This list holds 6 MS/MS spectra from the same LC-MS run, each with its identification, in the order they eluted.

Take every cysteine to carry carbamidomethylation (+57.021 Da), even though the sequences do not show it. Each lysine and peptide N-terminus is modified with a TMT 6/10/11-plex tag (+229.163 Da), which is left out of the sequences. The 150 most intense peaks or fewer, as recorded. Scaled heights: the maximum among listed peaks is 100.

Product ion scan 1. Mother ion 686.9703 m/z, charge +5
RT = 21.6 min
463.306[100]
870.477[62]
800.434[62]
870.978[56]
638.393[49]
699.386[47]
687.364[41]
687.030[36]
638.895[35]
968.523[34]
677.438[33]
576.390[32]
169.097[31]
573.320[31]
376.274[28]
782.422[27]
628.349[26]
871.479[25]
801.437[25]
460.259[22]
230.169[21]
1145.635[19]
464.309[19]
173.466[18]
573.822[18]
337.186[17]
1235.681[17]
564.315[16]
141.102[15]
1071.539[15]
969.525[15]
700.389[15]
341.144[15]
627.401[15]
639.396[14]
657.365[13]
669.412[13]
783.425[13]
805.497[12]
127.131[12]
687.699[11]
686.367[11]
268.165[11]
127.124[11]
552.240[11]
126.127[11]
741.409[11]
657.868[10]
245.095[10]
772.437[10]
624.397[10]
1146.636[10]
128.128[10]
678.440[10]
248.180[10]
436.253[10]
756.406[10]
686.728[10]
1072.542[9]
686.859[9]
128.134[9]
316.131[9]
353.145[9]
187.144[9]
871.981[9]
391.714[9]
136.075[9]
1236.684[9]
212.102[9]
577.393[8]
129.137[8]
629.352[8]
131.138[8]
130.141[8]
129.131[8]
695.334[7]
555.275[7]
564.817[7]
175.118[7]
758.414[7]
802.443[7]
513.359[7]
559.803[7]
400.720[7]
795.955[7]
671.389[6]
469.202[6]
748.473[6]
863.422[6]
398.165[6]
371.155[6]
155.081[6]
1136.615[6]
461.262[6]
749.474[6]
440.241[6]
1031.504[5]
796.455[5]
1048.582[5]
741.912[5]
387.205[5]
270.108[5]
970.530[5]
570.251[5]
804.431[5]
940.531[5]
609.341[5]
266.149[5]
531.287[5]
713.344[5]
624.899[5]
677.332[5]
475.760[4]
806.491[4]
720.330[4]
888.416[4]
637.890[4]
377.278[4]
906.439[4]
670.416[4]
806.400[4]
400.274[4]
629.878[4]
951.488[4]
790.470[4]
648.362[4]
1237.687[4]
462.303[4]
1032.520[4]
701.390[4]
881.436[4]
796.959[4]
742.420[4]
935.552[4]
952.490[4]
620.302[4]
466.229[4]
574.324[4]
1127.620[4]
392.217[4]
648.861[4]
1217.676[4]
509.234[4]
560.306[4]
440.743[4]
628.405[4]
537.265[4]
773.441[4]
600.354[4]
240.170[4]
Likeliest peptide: TEPAATPAPAVPDGTLAGTPAPAPGGEGATISK selected as M+2
Estimated probability: 0.99
Also possible: n/a
Cleavages seen: 17 of 32
Organism: Chaetomium thermophilum
Ion assignments: 463.306 (y2); 800.434 (b6); 699.386 (b5); 968.523 (b8); 677.438 (y4); 576.390 (y3); 169.097 (internal-PA); 573.320 (y10²⁺); 376.274 (y1); 782.422 (b6-H2O); 628.349 (b4); 801.437 (b6 13C); 460.259 (b2); 230.169 (cleaved tag); 1145.635 (y10); 464.309 (y2 13C); 573.822 (y10²⁺ 13C); 337.186 (internal-PAPA); 1235.681 (b11); 564.315 (y10-H2O²⁺); 141.102 (internal-PA-CO); 969.525 (b8 13C); 700.389 (b5 13C); 341.144 (internal-PGGE); 657.365 (y12²⁺); 783.425 (b6-H2O 13C); 805.497 (y6); 127.131 (tag reporter); 268.165 (internal-PAV); 127.124 (tag reporter); 126.127 (tag reporter); 741.409 (y14²⁺); 657.868 (y12²⁺ 13C); 772.437 (a6); 1146.636 (y10 13C); 128.128 (tag reporter); 678.440 (y4 13C); 436.253 (internal-PAPAV); 128.134 (tag reporter); 1236.684 (b11 13C); 212.102 (internal-PGG); 577.393 (y3 13C); 129.137 (tag reporter); 629.352 (b4 13C); 131.138 (tag reporter); 130.141 (tag reporter); 129.131 (tag reporter); 555.275 (internal-PDGTLA); 564.817 (y10-H2O²⁺ 13C); 802.443 (b6 13C2); 671.389 (a5); 469.202 (internal-PGGEGA); 748.473 (y5); 398.165 (internal-PGGEG); 371.155 (internal-PDGT); 155.081 (internal-PG); 1136.615 (b10); 461.262 (b2 13C); 749.474 (y5 13C); 1048.582 (y9); 741.912 (y14²⁺ 13C); 270.108 (internal-PDG); 970.530 (b8 13C2); 940.531 (a8); 266.149 (internal-PAP); 377.278 (y1 13C); 648.362 (y12-H2O²⁺); 1237.687 (b11 13C2); 701.390 (b5 13C2); 742.420 (y14²⁺ 13C2); 574.324 (y10²⁺ 13C2); 1127.620 (y10-H2O); 648.861 (y12-H2O²⁺ 13C); 1217.676 (b11-H2O); 509.234 (internal-PAPGGE); 537.265 (internal-PAVPDG); 773.441 (a6 13C); 600.354 (a4)

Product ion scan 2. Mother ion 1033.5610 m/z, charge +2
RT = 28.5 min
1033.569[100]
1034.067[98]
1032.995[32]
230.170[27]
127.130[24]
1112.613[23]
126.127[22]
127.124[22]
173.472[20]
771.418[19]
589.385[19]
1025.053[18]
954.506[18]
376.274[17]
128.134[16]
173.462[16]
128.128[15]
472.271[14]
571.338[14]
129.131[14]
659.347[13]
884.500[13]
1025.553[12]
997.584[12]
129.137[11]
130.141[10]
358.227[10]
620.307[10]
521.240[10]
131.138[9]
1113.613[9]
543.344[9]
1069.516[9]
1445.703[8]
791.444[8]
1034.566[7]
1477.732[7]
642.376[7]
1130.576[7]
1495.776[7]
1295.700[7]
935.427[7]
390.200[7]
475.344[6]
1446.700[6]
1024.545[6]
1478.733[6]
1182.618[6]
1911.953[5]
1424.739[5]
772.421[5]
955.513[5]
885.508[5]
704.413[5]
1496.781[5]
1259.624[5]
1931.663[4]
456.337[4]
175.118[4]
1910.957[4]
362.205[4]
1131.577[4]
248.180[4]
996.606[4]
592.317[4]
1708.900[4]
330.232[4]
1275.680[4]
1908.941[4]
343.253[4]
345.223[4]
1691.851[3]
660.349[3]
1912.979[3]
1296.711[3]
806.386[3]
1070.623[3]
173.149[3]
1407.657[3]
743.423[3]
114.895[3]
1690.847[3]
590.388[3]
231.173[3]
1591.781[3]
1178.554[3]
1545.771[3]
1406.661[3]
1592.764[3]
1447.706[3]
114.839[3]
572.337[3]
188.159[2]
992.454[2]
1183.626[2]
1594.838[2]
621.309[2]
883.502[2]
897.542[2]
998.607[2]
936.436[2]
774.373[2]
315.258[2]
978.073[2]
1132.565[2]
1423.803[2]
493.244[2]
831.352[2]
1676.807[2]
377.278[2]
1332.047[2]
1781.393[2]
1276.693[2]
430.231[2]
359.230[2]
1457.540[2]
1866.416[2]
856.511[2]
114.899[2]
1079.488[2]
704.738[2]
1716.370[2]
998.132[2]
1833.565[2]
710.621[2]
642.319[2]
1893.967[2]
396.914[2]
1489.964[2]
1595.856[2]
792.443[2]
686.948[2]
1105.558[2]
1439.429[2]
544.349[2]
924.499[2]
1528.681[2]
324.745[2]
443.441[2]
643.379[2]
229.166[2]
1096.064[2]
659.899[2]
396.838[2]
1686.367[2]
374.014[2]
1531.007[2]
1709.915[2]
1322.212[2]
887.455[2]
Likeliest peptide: QNVAELLDYSN[Deamidated]NVK
Estimated probability: 0.99
Also possible: n/a
Cleavages seen: 13 of 13
Organism: Chaetomium thermophilum
Ion assignments: 230.170 (cleaved tag); 127.130 (tag reporter); 1112.613 (b8); 126.127 (tag reporter); 127.124 (tag reporter); 771.418 (b5); 589.385 (y3); 1025.053 (prec-NH3²⁺); 954.506 (y6); 376.274 (y1); 128.134 (tag reporter); 128.128 (tag reporter); 472.271 (b2); 571.338 (b3); 129.131 (tag reporter); 884.500 (b6); 1025.553 (prec-NH3²⁺ 13C); 997.584 (b7); 129.137 (tag reporter); 130.141 (tag reporter); 358.227 (b1); 131.138 (tag reporter); 1113.613 (b8 13C); 543.344 (a3); 791.444 (y5); 1477.732 (b11); 642.376 (b4); 1495.776 (y11); 1295.700 (y9); 475.344 (y2); 1024.545 (prec-H2O²⁺); 1478.733 (b11 13C); 1182.618 (y8); 1424.739 (y10); 772.421 (b5 13C); 955.513 (y6 13C); 885.508 (b6 13C); 704.413 (y4); 1496.781 (y11 13C); 1708.900 (y13); 330.232 (a1); 1275.680 (b9); 1691.851 (y13-NH3); 1296.711 (y9 13C); 743.423 (a5); 1690.847 (b13); 590.388 (y3 13C); 231.173 (cleaved tag 13C); 1591.781 (b12); 572.337 (b3 13C); 1183.626 (y8 13C); 1594.838 (y12); 377.278 (y1 13C); 1276.693 (b9 13C); 359.230 (b1 13C); 856.511 (a6); 792.443 (y5 13C); 544.349 (a3 13C); 643.379 (b4 13C); 1709.915 (y13 13C)

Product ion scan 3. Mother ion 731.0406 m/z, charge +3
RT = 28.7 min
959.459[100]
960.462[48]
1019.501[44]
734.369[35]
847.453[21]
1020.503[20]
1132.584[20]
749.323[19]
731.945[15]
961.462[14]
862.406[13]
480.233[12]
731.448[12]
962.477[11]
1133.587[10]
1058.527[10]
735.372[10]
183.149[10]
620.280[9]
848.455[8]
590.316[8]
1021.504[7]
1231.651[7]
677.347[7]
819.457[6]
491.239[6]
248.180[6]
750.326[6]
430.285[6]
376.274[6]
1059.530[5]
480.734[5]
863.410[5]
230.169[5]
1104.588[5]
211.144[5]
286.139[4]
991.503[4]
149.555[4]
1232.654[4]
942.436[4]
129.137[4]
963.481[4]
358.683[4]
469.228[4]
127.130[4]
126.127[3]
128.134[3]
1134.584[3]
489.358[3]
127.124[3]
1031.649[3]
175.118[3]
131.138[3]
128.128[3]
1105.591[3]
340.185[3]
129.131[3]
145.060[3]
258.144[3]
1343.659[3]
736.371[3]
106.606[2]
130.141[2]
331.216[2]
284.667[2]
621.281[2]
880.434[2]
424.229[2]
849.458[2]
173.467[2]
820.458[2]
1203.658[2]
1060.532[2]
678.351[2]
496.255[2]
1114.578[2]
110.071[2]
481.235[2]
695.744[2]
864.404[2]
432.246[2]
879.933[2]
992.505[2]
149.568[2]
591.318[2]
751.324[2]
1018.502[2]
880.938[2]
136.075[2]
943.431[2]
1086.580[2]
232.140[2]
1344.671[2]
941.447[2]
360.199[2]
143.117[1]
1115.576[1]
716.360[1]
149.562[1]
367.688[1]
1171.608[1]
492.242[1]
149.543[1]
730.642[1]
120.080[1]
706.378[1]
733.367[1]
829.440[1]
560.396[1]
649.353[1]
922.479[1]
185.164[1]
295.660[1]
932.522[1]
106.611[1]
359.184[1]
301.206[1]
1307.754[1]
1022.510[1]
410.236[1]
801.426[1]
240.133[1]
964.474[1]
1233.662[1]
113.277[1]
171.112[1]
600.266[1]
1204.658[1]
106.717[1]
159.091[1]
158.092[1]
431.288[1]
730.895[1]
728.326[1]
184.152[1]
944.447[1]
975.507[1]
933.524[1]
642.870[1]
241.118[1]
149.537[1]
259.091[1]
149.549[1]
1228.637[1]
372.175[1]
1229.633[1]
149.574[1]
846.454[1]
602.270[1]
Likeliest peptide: TVCSGLN[Deamidated]GLVPLEEMQGR selected as M+1
Estimated probability: 0.90
Also possible: n/a
Cleavages seen: 17 of 17
Organism: Chaetomium thermophilum
Ion assignments: 959.459 (y8); 960.462 (y8 13C); 1019.501 (b8); 734.369 (b5); 847.453 (b6); 1020.503 (b8 13C); 1132.584 (b9); 749.323 (y6); 961.462 (y8 13C2); 862.406 (y7); 480.233 (y8²⁺); 962.477 (b7); 1133.587 (b9 13C); 1058.527 (y9); 735.372 (b5 13C); 183.149 (internal-PL-CO); 620.280 (y5); 848.455 (b6 13C); 590.316 (b3); 1021.504 (b8 13C2); 1231.651 (b10); 677.347 (b4); 819.457 (a6); 491.239 (y4); 750.326 (y6 13C); 430.285 (b2); 1059.530 (y9 13C); 480.734 (y8²⁺ 13C); 863.410 (y7 13C); 230.169 (cleaved tag); 1104.588 (a9); 211.144 (internal-PL); 286.139 (internal-GLN[Deamidated]); 991.503 (a8); 1232.654 (b10 13C); 942.436 (y8-NH3); 129.137 (tag reporter); 963.481 (b7 13C); 469.228 (internal-PLEE); 127.130 (tag reporter); 126.127 (tag reporter); 128.134 (tag reporter); 1134.584 (b9 13C2); 127.124 (tag reporter); 175.118 (y1); 131.138 (tag reporter); 128.128 (tag reporter); 1105.591 (a9 13C); 340.185 (internal-PLE); 129.131 (tag reporter); 145.060 (internal-SG); 258.144 (internal-SGL); 1343.659 (y12); 736.371 (b5 13C2); 130.141 (tag reporter); 331.216 (b1); 621.281 (y5 13C); 849.458 (b6 13C2); 820.458 (a6 13C); 1203.658 (a10); 1060.532 (y9 13C2); 678.351 (b4 13C); 1114.578 (b9-H2O); 481.235 (y8²⁺ 13C2); 992.505 (a8 13C); 591.318 (b3 13C); 751.324 (y6 13C2); 943.431 (y8-NH3 13C); 232.140 (y2); 1344.671 (y12 13C); 941.447 (y8-H2O); 360.199 (y3); 143.117 (internal-GL-CO); 1115.576 (b9-H2O 13C); 716.360 (b5-H2O); 1171.608 (y10); 492.242 (y4 13C); 706.378 (a5); 829.440 (b6-H2O); 649.353 (a4); 1022.510 (b8 13C3); 240.133 (internal-SGL-H2O); 1233.662 (b10 13C2); 171.112 (internal-GL); 600.266 (internal-PLEEM); 1204.658 (a10 13C); 158.092 (y1-NH3); 431.288 (b2 13C); 728.326 (internal-PLEEMQ); 184.152 (internal-PL-CO 13C); 259.091 (internal-EE); 1228.637 (y11); 372.175 (internal-LEE); 1229.633 (y11 13C); 602.270 (y5-H2O)

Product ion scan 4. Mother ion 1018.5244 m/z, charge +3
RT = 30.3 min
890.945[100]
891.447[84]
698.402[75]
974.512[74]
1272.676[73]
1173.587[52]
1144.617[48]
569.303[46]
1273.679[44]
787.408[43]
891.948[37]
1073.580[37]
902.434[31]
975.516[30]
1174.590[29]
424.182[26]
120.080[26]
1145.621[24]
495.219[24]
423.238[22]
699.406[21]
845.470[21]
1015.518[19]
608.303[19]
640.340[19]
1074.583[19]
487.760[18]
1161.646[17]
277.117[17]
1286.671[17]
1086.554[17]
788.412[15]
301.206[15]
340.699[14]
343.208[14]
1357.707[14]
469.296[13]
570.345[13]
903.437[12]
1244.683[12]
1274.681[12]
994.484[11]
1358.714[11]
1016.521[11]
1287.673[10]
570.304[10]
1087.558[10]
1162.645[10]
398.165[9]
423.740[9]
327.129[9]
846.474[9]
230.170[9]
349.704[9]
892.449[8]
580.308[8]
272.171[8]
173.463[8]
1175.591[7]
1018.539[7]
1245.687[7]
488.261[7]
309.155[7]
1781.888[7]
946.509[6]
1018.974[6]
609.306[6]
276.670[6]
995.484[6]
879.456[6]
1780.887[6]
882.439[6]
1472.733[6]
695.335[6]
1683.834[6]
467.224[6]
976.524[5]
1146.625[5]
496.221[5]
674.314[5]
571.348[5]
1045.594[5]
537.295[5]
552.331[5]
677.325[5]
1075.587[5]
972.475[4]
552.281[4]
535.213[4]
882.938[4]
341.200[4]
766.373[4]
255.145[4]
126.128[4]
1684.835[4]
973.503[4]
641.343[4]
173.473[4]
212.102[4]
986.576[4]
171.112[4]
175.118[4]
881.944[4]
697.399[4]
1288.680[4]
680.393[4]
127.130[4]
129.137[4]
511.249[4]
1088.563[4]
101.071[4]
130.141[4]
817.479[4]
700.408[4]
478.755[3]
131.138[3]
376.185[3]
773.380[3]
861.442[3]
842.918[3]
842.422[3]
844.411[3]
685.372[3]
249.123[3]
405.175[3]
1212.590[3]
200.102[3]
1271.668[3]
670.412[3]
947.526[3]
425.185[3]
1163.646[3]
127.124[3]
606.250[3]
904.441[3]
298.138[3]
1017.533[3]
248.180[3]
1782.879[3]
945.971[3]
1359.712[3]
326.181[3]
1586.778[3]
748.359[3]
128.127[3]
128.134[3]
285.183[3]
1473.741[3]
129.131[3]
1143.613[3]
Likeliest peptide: APATQFEVAQPPNDAISAIDFAPEAPR selected as M+1
Estimated probability: 0.99
Also possible: n/a
Cleavages seen: 24 of 26
Organism: Chaetomium thermophilum
Ion assignments: 890.945 (y17²⁺); 891.447 (y17²⁺ 13C); 698.402 (b5); 974.512 (b7); 1272.676 (b10); 1173.587 (y11); 1144.617 (b9); 569.303 (y5); 1273.679 (b10 13C); 787.408 (y7); 891.948 (y17²⁺ 13C2); 1073.580 (b8); 902.434 (y8); 975.516 (b7 13C); 1174.590 (y11 13C); 424.182 (internal-PPND); 120.080 (imm. F); 1145.621 (b9 13C); 495.219 (internal-PPNDA); 699.406 (b5 13C); 845.470 (b6); 1015.518 (y9); 608.303 (internal-PPNDAI); 640.340 (y6); 1074.583 (b8 13C); 277.117 (internal-FE); 1286.671 (y12); 1086.554 (y10); 788.412 (y7 13C); 301.206 (b1); 343.208 (y3); 1357.707 (y13); 469.296 (b3); 570.345 (b4); 903.437 (y8 13C); 1244.683 (a10); 1274.681 (b10 13C2); 1358.714 (y13 13C); 1016.521 (y9 13C); 1287.673 (y12 13C); 570.304 (y5 13C); 1087.558 (y10 13C); 398.165 (internal-PNDA); 327.129 (internal-PND); 846.474 (b6 13C); 230.170 (cleaved tag); 892.449 (y17²⁺ 13C3); 272.171 (y2); 1175.591 (y11 13C2); 1245.687 (a10 13C); 309.155 (internal-PPN); 1781.888 (y17 13C); 609.306 (internal-PPNDAI 13C); 1780.887 (y17); 882.439 (y17-NH3²⁺); 1472.733 (y14); 1683.834 (y16); 976.524 (b7 13C2); 1146.625 (b9 13C2); 496.221 (internal-PPNDA 13C); 674.314 (internal-PATQFE); 571.348 (b4 13C); 552.331 (b4-H2O); 1075.587 (b8 13C2); 552.281 (y5-NH3); 882.938 (y17-NH3²⁺ 13C); 255.145 (y2-NH3); 126.128 (tag reporter); 1684.835 (y16 13C); 641.343 (y6 13C); 212.102 (internal-PN); 171.112 (internal-VA); 175.118 (y1); 881.944 (y17-H2O²⁺); 1288.680 (y12 13C2); 680.393 (b5-H2O); 127.130 (tag reporter); 129.137 (tag reporter); 511.249 (internal-PNDAI); 1088.563 (y10 13C2); 101.071 (imm. Q); 130.141 (tag reporter); 817.479 (a6); 700.408 (b5 13C2); 131.138 (tag reporter); 376.185 (internal-FEV); 842.918 (y16²⁺ 13C); 842.422 (y16²⁺); 249.123 (internal-FE-CO); 405.175 (internal-QFE); 200.102 (internal-AQ); 425.185 (internal-PPND 13C); 127.124 (tag reporter); 904.441 (y8 13C2); 298.138 (internal-APE); 1017.533 (y9 13C2); 1782.879 (y17 13C2); 945.971 (y18-H2O²⁺); 1359.712 (y13 13C2); 326.181 (y3-NH3); 1586.778 (y15); 128.127 (tag reporter); 128.134 (tag reporter); 1473.741 (y14 13C); 129.131 (tag reporter)

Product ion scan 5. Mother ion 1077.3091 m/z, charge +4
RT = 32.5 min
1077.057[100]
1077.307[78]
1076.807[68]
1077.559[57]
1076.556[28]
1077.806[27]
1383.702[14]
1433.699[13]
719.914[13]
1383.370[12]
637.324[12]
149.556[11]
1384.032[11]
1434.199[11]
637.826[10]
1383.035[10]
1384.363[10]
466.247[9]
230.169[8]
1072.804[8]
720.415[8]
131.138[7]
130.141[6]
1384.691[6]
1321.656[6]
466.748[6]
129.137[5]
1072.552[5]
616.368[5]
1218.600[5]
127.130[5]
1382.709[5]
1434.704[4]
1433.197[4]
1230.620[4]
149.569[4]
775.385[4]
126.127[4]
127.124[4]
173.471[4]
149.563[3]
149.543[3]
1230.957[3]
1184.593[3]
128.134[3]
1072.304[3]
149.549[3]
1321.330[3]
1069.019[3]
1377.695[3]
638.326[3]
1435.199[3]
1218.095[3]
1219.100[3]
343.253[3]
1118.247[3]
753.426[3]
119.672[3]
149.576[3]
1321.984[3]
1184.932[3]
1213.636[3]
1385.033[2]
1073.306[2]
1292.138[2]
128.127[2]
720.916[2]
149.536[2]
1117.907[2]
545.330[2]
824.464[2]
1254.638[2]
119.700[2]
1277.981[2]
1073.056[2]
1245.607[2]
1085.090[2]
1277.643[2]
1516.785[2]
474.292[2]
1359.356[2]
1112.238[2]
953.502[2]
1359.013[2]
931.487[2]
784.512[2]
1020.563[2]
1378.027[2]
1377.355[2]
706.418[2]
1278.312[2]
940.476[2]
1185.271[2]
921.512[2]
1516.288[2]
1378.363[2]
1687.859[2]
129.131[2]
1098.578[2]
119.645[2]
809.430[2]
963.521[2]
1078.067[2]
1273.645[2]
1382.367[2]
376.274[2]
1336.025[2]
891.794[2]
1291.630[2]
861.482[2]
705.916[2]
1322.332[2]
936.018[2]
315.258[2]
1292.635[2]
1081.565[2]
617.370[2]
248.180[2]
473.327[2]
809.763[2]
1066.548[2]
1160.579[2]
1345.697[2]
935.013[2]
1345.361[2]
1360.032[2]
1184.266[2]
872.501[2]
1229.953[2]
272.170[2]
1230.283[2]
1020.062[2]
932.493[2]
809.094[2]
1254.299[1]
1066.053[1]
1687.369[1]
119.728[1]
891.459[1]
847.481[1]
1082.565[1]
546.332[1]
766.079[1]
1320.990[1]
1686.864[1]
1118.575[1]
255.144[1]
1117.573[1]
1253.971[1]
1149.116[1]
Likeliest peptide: LMAAHAEQKPWFGLEQEYTLLDLNDRPYGWPR selected as M+3
Estimated probability: 0.98
Also possible: n/a
Cleavages seen: 19 of 31
Organism: Chaetomium thermophilum
Ion assignments: 1077.057 (prec⁴⁺ 13C2); 1077.307 (prec⁴⁺ 13C3); 1076.807 (prec⁴⁺ 13C); 1076.556 (prec⁴⁺); 1433.699 (y23²⁺ 13C); 719.914 (b9²⁺); 637.324 (y10²⁺); 1434.199 (y23²⁺ 13C2); 637.826 (y10²⁺ 13C); 466.247 (y7²⁺); 230.169 (cleaved tag); 1072.804 (prec-NH3⁴⁺ 13C2); 720.415 (b9²⁺ 13C); 131.138 (tag reporter); 130.141 (tag reporter); 1321.656 (y31³⁺ 13C2); 466.748 (y7²⁺ 13C); 129.137 (tag reporter); 1072.552 (prec-NH3⁴⁺ 13C); 616.368 (b4); 1218.600 (y20²⁺ 13C); 127.130 (tag reporter); 1434.704 (y23²⁺ 13C3); 1433.197 (y23²⁺); 1230.620 (y28³⁺ 13C2); 775.385 (y6); 126.127 (tag reporter); 127.124 (tag reporter); 1230.957 (y28³⁺ 13C3); 1184.593 (y27³⁺ 13C); 128.134 (tag reporter); 1072.304 (prec-NH3⁴⁺); 1321.330 (y31³⁺ 13C); 638.326 (y10²⁺ 13C2); 1218.095 (y20²⁺); 1219.100 (y20²⁺ 13C2); 343.253 (b1); 1118.247 (y25³⁺ 13C2); 753.426 (b5); 1321.984 (y31³⁺ 13C3); 1184.932 (y27³⁺ 13C2); 1292.138 (y21²⁺ 13C); 128.127 (tag reporter); 720.916 (b9²⁺ 13C2); 1117.907 (y25³⁺ 13C); 545.330 (b3); 824.464 (b6); 1073.056 (prec-NH3⁴⁺ 13C3); 474.292 (b2); 953.502 (b7); 931.487 (y7); 1020.563 (b14²⁺ 13C); 940.476 (y29⁴⁺); 1185.271 (y27³⁺ 13C3); 1687.859 (b25²⁺ 13C2); 129.131 (tag reporter); 809.430 (b17³⁺ 13C); 963.521 (b13²⁺); 1273.645 (y10); 1291.630 (y21²⁺); 861.482 (b11²⁺); 315.258 (a1); 1292.635 (y21²⁺ 13C2); 1081.565 (b8); 617.370 (b4 13C); 809.763 (b17³⁺ 13C2); 935.013 (b12²⁺); 1184.266 (y27³⁺); 1229.953 (y28³⁺); 272.170 (y2); 1230.283 (y28³⁺ 13C); 1020.062 (b14²⁺); 932.493 (y7 13C); 809.094 (b17³⁺); 1687.369 (b25²⁺ 13C); 1082.565 (b8 13C); 546.332 (b3 13C); 766.079 (b16³⁺); 1320.990 (y31³⁺); 1686.864 (b25²⁺); 1118.575 (y25³⁺ 13C3); 255.144 (y2-NH3); 1117.573 (y25³⁺)

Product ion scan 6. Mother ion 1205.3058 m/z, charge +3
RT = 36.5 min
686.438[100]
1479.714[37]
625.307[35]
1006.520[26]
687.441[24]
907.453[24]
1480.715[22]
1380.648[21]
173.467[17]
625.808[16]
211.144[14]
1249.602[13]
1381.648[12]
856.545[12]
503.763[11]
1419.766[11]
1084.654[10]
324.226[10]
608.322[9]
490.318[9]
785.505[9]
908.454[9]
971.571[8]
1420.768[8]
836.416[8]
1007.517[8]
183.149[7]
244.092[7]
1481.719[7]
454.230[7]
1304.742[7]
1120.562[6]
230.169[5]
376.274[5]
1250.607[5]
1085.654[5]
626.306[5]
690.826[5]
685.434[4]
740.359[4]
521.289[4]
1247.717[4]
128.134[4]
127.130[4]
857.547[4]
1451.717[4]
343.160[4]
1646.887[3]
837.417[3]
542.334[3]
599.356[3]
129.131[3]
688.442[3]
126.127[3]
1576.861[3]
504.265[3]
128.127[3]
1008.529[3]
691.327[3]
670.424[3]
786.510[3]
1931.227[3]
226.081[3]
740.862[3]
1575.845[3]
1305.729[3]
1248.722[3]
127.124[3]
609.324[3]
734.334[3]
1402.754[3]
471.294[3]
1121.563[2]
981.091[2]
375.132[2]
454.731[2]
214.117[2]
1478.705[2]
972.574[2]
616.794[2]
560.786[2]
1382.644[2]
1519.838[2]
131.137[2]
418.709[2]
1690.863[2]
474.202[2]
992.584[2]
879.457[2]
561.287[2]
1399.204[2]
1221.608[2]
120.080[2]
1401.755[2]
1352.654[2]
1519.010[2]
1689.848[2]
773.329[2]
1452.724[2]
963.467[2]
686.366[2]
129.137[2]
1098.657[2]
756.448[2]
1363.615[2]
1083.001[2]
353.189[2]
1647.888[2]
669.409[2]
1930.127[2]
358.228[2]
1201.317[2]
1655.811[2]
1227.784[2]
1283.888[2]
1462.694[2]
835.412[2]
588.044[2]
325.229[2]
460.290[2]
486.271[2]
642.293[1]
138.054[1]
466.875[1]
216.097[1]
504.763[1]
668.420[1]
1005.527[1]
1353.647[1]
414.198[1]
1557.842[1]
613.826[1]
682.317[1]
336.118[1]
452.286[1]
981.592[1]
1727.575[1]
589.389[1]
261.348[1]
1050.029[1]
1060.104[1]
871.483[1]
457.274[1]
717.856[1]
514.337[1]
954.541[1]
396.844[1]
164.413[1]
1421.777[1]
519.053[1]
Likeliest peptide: QYSPMAVNEMVP[Oxidation]LIFAGVNGYLDAVPVNK selected as M+3
Estimated probability: 0.98
Also possible: n/a
Cleavages seen: 20 of 28
Organism: Chaetomium thermophilum
Ion assignments: 686.438 (y4); 1479.714 (b11); 1006.520 (b7); 687.441 (y4 13C); 907.453 (b6); 1480.715 (b11 13C); 1380.648 (b10); 1249.602 (b9); 1381.648 (b10 13C); 856.545 (y6); 1084.654 (y8); 608.322 (b3); 490.318 (y2); 785.505 (y5); 908.454 (b6 13C); 971.571 (y7); 836.416 (b5); 1007.517 (b7 13C); 244.092 (internal-NE); 1481.719 (b11 13C2); 1304.742 (y10); 1120.562 (b8); 230.169 (cleaved tag); 376.274 (y1); 1250.607 (b9 13C); 1085.654 (y8 13C); 521.289 (b2); 1247.717 (y9); 128.134 (tag reporter); 127.130 (tag reporter); 857.547 (y6 13C); 1451.717 (a11); 343.160 (internal-VNE); 837.417 (b5 13C); 129.131 (tag reporter); 688.442 (y4 13C2); 126.127 (tag reporter); 128.127 (tag reporter); 1008.529 (b7 13C2); 786.510 (y5 13C); 226.081 (internal-NE-H2O); 1248.722 (y9 13C); 127.124 (tag reporter); 609.324 (b3 13C); 1402.754 (y11-NH3 13C); 1121.563 (b8 13C); 375.132 (internal-NEM); 214.117 (internal-VN); 972.574 (y7 13C); 1382.644 (b10 13C2); 131.137 (tag reporter); 474.202 (internal-VNEM); 879.457 (a6); 1221.608 (a9); 120.080 (imm. F); 1401.755 (y11-NH3); 1352.654 (a10); 1452.724 (a11 13C); 129.137 (tag reporter); 1363.615 (b10-NH3); 669.409 (y4-NH3); 358.228 (b1); 1462.694 (b11-NH3); 642.293 (internal-PMAVNE); 216.097 (internal-NE-CO); 1353.647 (a10 13C); 414.198 (internal-AVNE); 1557.842 (y13-NH3); 589.389 (y3); 954.541 (y7-NH3)

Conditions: The sample under study is from Thermochaetoides thermophila. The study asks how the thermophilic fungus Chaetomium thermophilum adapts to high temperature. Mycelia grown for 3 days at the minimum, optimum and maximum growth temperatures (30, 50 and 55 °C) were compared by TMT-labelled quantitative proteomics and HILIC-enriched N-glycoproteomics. The sample: strain: CGMCC 3.17990; material: mycelium; medium: CCM medium; time: 3 days growth; temperature: 30, 50 and 55 °C mixed in one TMT set; fraction: 14. Proteins were proteolysed with trypsin. Measured on Q Exactive Plus (HCD).